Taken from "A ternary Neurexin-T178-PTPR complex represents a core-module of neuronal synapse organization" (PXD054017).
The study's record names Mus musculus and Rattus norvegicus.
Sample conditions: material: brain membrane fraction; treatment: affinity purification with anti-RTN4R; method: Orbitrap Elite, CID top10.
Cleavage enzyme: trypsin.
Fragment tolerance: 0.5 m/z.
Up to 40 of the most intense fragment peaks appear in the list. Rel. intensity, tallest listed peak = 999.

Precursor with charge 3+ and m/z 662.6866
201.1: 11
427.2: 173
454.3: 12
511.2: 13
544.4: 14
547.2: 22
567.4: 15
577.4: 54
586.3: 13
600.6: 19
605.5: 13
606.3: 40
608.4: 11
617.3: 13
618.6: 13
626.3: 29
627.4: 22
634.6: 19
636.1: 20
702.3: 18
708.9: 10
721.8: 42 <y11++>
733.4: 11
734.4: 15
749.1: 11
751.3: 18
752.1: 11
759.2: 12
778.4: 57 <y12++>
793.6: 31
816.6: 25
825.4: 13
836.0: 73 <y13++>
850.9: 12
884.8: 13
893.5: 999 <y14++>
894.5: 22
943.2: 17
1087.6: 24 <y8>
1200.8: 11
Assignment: TVDDLEIIYDELLH(cam)IK [60%]; TVDDLEIIYD(cam)ELLHIK [5%]
Neutral mass: 1985.038 Da